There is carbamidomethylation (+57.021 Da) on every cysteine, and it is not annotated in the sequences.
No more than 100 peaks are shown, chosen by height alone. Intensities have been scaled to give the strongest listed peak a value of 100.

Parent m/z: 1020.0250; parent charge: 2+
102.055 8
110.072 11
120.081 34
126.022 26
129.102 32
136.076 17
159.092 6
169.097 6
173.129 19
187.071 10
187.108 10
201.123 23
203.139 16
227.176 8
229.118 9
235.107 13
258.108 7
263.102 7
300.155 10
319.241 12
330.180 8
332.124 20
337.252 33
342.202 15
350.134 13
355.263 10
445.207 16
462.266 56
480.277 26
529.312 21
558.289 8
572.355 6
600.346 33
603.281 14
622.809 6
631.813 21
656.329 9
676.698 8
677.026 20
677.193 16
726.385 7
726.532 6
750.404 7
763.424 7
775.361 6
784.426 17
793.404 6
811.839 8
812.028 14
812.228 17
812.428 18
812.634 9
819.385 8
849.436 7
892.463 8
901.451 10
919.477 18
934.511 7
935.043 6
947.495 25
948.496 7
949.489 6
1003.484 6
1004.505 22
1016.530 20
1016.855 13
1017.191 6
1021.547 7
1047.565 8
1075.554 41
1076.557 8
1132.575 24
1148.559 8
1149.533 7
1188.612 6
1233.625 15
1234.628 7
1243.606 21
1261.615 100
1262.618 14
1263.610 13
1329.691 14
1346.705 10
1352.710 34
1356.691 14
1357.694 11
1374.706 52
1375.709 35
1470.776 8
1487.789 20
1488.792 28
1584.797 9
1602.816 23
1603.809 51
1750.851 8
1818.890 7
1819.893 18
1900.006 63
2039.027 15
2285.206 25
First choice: LGTTRAPSYGAGELLDFSLA
Certainty: confident
Close rivals: none in contention
Chemical formula: C91H143N23O30 | Calculated mass: 2038.0371 Da | Precursor mass error: -0.8 ppm | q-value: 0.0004 | Source protein: Desmin (Des, P31001) | Species: Mus musculus | Observed mass: 2038.035 Da
Identified fragments: 102.055: immonium E; 120.081: immonium F; 136.076: immonium Y; 203.139: y2; 258.108: internal-AGE; 300.155: internal-GEL; 332.124: internal-DFS-H2O; 342.202: internal-LLD; 350.134: internal-DFS; 529.312: b5; 572.355: a6; 600.346: b6; 784.426: b8; 793.404: b16-NH3^2; 947.495: b9; 948.496: b9 iso1; 1004.505: b10; 1047.565: a11; 1075.554: b11; 1076.557: b11 iso1; 1132.575: b12; 1233.625: a13; 1234.628: a13 iso1; 1243.606: b13-H2O; 1261.615: b13; 1262.618: b13 iso1; 1263.610: b13 iso2; 1346.705: a14; 1356.691: b14-H2O; 1357.694: b14-H2O iso1; 1374.706: b14; 1375.709: b14 iso1; 1470.776: b15-NH3; 1487.789: b15; 1488.792: b15 iso1; 1584.797: b16-H2O; 1602.816: b16; 1750.851: y17-NH3; 1818.890: b18-H2O; 1819.893: b18-NH3

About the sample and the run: The biological source of the sample is Mus musculus. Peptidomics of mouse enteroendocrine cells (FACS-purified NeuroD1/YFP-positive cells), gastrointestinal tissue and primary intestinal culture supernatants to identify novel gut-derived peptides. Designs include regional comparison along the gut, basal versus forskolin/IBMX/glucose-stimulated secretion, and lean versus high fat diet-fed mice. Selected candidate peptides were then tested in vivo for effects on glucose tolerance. No protease was added before measurement. Instrument = Q Exactive.